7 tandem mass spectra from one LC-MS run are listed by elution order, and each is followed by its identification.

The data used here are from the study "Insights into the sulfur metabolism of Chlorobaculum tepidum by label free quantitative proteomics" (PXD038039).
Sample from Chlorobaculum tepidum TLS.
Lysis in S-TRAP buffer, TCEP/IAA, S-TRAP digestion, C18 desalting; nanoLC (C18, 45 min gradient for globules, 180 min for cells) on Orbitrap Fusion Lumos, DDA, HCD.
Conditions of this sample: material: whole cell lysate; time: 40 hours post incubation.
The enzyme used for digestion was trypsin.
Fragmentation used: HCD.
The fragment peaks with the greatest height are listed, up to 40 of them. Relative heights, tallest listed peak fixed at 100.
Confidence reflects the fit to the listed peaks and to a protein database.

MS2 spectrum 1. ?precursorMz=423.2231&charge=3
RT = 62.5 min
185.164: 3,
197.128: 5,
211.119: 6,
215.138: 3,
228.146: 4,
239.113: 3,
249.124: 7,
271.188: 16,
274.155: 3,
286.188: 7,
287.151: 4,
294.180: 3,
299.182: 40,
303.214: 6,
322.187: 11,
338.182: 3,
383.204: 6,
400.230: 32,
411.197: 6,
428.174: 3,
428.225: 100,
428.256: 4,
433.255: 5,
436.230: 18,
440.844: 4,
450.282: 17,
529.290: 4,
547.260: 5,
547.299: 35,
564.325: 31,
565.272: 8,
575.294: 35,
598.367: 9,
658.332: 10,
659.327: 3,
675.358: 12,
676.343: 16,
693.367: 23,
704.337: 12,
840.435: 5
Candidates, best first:
* RAAEFENFRK [99%]
What each peak is: y2 = 303.214, y3 = 450.282, y4 = 564.325, y5 = 693.367, y6 = 840.435, b2 = 228.146, b3 = 299.182, b4 = 428.225, b5 = 575.294, b6 = 704.337, y2-NH3 = 286.188, y3-NH3 = 433.255, y4-NH3 = 547.299, y4-NH3++ = 274.155, y5-H2O = 675.358, y5-NH3 = 676.343, y5-H2O++ = 338.182, b2-NH3 = 211.119, b4-NH3 = 411.197, a3 = 271.188, a4 = 400.230, internal ENFR = 547.260

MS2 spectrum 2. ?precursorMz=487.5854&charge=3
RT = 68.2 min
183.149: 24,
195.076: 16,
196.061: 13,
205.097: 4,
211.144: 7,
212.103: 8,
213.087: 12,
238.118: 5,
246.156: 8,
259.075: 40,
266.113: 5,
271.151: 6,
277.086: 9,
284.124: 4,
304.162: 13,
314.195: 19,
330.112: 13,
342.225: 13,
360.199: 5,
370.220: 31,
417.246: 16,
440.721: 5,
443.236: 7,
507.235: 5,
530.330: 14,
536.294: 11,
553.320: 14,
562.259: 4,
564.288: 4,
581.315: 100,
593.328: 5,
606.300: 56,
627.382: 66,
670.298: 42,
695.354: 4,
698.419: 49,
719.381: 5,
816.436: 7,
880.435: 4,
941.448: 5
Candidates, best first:
* RNVPNPIYM[Oxidation]QGR [99%]
What each peak is: y3 = 360.199, y4 = 507.235, y5 = 670.298, y7 = 880.435, y7++ = 440.721, b2 = 271.151, b3 = 370.220, b5 = 581.315, y4-CH4SO = 443.236, y6-CH4SO = 719.381, y7-CH4SO = 816.436, b5-NH3 = 564.288, b10-H2O++ = 606.300, a3 = 342.225, a5 = 553.320, internal PI-CO = 183.149, internal PI = 211.144, internal PN = 212.103
Another precursor seems to contribute: EM[Oxidation]APLIER, 2+, precursor 487.75. Ions: b2 = 277.086, y2 = 304.162, y3 = 417.246, y4 = 530.330, y5 = 627.382, y6 = 698.419

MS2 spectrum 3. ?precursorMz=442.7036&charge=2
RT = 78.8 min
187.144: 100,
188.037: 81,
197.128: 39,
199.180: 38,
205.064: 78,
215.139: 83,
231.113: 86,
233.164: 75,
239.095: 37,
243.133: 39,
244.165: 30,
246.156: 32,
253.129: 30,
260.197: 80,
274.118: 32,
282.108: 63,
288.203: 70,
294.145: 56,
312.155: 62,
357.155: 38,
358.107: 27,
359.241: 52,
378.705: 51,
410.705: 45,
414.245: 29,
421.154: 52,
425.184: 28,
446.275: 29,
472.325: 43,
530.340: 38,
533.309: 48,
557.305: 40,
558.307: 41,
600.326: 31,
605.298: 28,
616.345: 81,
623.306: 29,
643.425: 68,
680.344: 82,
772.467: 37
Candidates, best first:
* GM[Oxidation]M[Oxidation]SWLK [99%]
What each peak is: y2 = 260.197, y3 = 446.275, y4 = 533.309, y5 = 680.344, b2 = 205.064, y5-CH4SO = 616.345, parent-CH4SO++ = 410.705

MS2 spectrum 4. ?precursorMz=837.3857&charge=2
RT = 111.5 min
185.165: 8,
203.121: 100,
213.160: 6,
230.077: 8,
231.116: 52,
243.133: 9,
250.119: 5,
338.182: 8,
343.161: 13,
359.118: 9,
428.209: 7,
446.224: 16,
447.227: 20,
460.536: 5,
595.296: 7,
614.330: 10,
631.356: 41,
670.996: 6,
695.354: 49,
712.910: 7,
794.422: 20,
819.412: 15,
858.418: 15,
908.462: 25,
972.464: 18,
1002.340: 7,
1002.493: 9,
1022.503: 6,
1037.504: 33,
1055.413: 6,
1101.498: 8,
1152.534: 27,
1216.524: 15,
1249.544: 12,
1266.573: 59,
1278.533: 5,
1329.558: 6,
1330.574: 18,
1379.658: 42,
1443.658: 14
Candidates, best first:
* MVLNDENYPM[Oxidation]LYR [99%]
What each peak is: y2 = 338.182, y5 = 695.354, y6 = 858.418, y7 = 972.464, y8 = 1101.498, y9 = 1216.524, y10 = 1330.574, y11 = 1443.658, b2 = 231.116, y5-CH4SO = 631.356, y6-CH4SO = 794.422, y7-CH4SO = 908.462, y8-CH4SO = 1037.504, y9-CH4SO = 1152.534, y10-CH4SO = 1266.573, y11-CH4SO = 1379.658, a2 = 203.121, internal LND = 343.161, internal NDE = 359.118

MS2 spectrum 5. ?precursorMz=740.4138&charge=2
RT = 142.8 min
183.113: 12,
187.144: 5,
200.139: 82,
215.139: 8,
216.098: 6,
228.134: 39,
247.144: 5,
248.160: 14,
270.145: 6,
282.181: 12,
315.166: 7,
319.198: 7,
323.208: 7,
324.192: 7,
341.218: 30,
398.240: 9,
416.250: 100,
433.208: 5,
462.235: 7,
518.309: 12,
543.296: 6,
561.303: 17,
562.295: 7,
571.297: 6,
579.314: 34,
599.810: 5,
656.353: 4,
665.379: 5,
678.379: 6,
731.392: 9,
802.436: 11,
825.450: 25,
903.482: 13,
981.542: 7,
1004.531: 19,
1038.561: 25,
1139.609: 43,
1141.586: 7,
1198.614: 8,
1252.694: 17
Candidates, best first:
* NLLTGGVFVYPATK [99%]
What each peak is: y2 = 248.160, y3 = 319.198, y4 = 416.250, y5 = 579.314, y6 = 678.379, y7 = 825.450, y9 = 981.542, y10 = 1038.561, y11 = 1139.609, y12 = 1252.694, b2 = 228.134, b3 = 341.218, y4-H2O = 398.240, y5-H2O = 561.303, b3-H2O = 323.208, b3-NH3 = 324.192, a2 = 200.139, internal LT-CO = 187.144, internal LT = 215.139, internal TGG = 216.098, internal VF = 247.144, internal PAT = 270.145, internal TGGV = 315.166, internal YPAT = 433.208

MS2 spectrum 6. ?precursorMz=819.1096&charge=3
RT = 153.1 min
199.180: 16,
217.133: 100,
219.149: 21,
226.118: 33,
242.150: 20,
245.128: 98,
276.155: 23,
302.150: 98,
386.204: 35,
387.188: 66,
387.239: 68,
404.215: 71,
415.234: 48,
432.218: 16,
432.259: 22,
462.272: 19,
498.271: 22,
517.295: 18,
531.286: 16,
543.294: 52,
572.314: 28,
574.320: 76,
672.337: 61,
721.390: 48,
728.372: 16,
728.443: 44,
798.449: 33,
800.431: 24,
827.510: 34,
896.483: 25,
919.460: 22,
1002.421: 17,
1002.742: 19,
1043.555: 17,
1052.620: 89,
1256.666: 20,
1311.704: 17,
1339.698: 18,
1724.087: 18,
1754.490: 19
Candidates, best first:
* AITERPDLFAAAM[Oxidation]PQVGVLNAVR [90%]
What each peak is: y7 = 728.443, y8 = 827.510, y10 = 1052.620, b8 = 896.483, b9 = 1043.555, b12 = 1256.666, b13-CH4SO = 1339.698

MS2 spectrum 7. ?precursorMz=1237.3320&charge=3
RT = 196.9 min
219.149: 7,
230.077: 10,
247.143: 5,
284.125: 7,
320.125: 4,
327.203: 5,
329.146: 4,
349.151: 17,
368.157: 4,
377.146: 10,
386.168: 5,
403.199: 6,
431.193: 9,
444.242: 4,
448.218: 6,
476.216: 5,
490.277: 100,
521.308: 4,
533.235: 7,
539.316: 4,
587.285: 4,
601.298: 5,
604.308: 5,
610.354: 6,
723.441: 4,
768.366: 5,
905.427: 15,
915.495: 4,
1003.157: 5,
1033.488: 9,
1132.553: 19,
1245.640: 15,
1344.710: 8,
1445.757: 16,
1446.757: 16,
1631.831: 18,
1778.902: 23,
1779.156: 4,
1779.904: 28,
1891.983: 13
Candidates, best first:
* GGDFVGVGLLGTTLAIALYIFWTVIVQHYDPAFR [90%]
What each peak is: y4 = 490.277, y6 = 768.366, y7 = 905.427, y8 = 1033.488, y9 = 1132.553, y10 = 1245.640, y11 = 1344.710, y12 = 1445.757, y13 = 1631.831, y14 = 1778.902, y15 = 1891.983, b3 = 230.077, b4 = 377.146, b5 = 476.216, b6 = 533.235, b10 = 915.495, a4 = 349.151, a5 = 448.218, internal FV-CO = 219.149, internal FV = 247.143, internal DPA = 284.125, internal GDF = 320.125, internal GVGL = 327.203, internal DPAF = 431.193, y12 isotope = 1446.757, y14 isotope = 1779.904